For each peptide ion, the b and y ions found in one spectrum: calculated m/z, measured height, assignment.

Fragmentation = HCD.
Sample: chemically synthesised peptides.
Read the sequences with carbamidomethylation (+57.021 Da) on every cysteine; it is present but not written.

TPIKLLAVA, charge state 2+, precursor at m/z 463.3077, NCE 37
189.123 73 y2
199.108 51 b2
260.160 2 y3
277.189 1 b5++
312.192 38 b3
333.731 4 b6++
364.257 1 y7++
369.250 9 b7++
412.784 7 y8++
440.287 36 b4
486.329 1 y5
553.371 50 b5
614.424 10 y6
666.455 32 b6
727.508 5 y7
737.492 100 b7
824.560 1 y8
836.560 3 b8

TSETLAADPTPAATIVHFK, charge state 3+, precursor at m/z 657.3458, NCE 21
147.113 7 y1
189.087 16 b2
294.181 4 y2
318.130 8 b3
419.177 16 b4
431.240 4 y3
492.287 51 y9++
530.309 4 y4
532.261 19 b5
591.338 37 y11++
603.298 15 b6
648.851 40 y12++
674.336 4 b7
684.370 54 y13++
719.888 100 y14++
744.440 7 y6
776.430 32 y15++
789.362 8 b8
826.954 33 y16++
891.475 16 y17++
983.567 21 y9
1181.668 4 y11

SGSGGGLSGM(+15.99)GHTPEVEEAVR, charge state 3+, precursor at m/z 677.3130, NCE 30
145.061 42 b2
175.119 11 y1
232.093 21 b3
274.187 2 y2
289.114 4 b4
345.224 7 y3
346.136 5 b5
403.157 3 b6
464.740 17 y8++
474.267 10 y4
515.264 5 y9++
516.241 5 b7
551.733 2 b13++
583.794 3 y10++
603.310 17 y5
612.304 6 y11++
660.295 6 b9
685.822 5 y12++
702.378 9 y6
714.333 36 y13++
757.849 100 y14++
814.391 24 y15++
831.421 5 y7
842.902 33 y16++
871.412 49 y17++
899.923 50 y18++
928.473 77 y8
943.439 14 y19++
971.950 3 y20++
1029.521 22 y9
1166.580 3 y10
1223.601 4 y11

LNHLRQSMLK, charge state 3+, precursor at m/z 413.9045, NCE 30
147.113 91 y1
228.134 20 b2
260.197 34 y2
365.193 32 b3
381.718 21 y6++
381.722 21 b6++
425.238 34 b7++
438.260 46 y7++
490.758 17 b8++
506.790 75 y8++
563.811 100 y9++
762.429 6 y6
762.437 6 b6
849.469 5 b7
875.513 7 y7
980.509 23 b8